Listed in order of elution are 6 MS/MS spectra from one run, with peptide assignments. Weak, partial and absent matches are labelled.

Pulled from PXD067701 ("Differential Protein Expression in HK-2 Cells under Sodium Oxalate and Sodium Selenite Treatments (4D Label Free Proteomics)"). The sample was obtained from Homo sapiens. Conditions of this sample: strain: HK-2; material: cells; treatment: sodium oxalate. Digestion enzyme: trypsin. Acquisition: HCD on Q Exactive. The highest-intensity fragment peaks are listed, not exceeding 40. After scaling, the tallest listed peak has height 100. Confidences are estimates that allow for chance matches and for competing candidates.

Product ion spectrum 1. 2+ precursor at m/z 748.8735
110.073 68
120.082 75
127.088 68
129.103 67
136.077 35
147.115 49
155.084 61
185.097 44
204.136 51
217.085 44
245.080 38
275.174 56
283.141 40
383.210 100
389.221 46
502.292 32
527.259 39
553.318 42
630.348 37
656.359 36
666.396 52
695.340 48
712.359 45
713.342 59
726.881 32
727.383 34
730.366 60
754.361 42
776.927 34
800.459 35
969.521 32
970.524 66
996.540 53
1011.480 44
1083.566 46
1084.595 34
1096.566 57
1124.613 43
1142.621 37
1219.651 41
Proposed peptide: DEQGAC(cam)AVLAVHLN (high)
Molecular formula: C62H101N19O22S
Precursor error: +15.7 ppm
Explained intensity: 20%
Cleavage: one end was not made by the enzyme
Labelled peaks:
ion	m/z
y3	383.210
immonium H	110.073
y9	996.540
a2	217.085
y11	1124.613
y5	553.318
b2	245.080

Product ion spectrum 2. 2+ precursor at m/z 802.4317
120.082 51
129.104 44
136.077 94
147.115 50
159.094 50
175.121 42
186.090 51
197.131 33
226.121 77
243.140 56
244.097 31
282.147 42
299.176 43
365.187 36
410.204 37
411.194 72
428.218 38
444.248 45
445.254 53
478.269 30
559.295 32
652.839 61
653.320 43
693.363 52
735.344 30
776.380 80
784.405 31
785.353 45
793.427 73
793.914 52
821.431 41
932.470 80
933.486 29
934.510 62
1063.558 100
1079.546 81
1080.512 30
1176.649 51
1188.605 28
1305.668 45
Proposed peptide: QGLEIELQSQLSMK (very high)
Molecular formula: C68H118N18O24S
Precursor error: +12.5 ppm
Explained intensity: 48%
Cleavage: one end was not made by the enzyme
Labelled peaks:
ion	m/z
y9	1063.558
prec-H2O^2	793.427
b4-NH3	411.194
y8	934.510
prec-NH3^2	793.914
y6	693.363
b2	186.090
y10	1176.649
y1	147.115
y11	1305.668
y1-H2O	129.104
b6-NH3	653.320
b3	299.176
b3-NH3	282.147
y7	821.431
b4	428.218
b4-H2O	410.204
y3	365.187
y4	478.269

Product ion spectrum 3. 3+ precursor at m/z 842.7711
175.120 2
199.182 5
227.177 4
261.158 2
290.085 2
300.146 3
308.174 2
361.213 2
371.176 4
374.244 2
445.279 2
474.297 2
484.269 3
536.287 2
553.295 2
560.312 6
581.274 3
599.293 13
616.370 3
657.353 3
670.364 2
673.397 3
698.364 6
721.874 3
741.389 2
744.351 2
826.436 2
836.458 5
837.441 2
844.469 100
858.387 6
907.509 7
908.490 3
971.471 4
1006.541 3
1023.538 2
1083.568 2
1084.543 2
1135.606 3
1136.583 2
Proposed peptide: GLHIVVHADELEELINYYQDR (high)
Molecular formula: C113H172N30O36
Precursor error: +14.4 ppm
Explained intensity: 12%
Cleavage: one end was not made by the enzyme
Labelled peaks:
ion	m/z
y6	858.387
y7	971.471
b13^2	721.874
y4	581.274
b12^2	657.353
b10^2	536.287
y8	1084.543
b3	308.174
y1	175.120

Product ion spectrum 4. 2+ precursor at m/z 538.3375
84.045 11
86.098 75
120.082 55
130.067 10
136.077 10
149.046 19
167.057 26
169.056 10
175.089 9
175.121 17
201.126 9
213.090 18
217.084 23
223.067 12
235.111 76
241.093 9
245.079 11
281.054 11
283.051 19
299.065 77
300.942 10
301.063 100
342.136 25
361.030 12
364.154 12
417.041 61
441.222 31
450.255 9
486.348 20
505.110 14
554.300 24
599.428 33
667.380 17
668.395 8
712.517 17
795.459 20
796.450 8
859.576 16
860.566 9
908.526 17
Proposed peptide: TDFLLVVLR (very high)
Molecular formula: C51H86N12O13
Precursor error: +15.5 ppm
Explained intensity: 28%
Cleavage: one end was not made by the enzyme
Labelled peaks:
ion	m/z
immonium L/I	86.098
immonium F	120.082
y5	599.428
b2	217.084
y4	486.348
y1	175.121
y6	712.517
y7	859.576
b3	364.154

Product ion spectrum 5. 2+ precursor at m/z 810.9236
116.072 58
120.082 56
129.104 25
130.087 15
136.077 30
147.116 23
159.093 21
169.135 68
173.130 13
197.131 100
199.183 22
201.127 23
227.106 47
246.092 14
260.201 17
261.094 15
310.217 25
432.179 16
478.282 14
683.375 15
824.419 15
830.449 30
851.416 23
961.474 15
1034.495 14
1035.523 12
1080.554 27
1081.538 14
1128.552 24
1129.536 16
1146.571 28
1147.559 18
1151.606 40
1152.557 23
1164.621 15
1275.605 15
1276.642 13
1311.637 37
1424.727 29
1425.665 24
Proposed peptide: PVIC(cam)ATQMLESMIK (low)
Labelled peaks:
ion	m/z
b2	197.131
a2	169.135
y9	1080.554
b3	310.217
y2	260.201
y1-NH3	130.087
y8-H2O	961.474

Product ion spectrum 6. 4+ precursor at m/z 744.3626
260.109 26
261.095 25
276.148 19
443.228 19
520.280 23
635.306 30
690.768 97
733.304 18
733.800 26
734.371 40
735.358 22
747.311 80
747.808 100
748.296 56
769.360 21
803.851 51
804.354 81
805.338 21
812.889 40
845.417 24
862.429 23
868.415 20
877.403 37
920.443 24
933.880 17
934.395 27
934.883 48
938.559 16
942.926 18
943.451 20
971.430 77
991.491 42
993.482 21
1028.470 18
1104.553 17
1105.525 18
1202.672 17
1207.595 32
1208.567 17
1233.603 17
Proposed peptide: EALFQPSFLGMESC(cam)GIHETTFNSIMK (high)
Molecular formula: C131H200N32O41S3
Precursor error: +16.9 ppm
Explained intensity: 28%
Cleavage: one end was not made by the enzyme
Labelled peaks:
ion	m/z
y14-NH3^2	804.354
y17^2	971.430
y14^2	812.889
y15^2	877.403
y10	1207.595
y16-NH3^2	934.395
b8	920.443
y13^2	769.360
b4-H2O	443.228
y16^2	942.926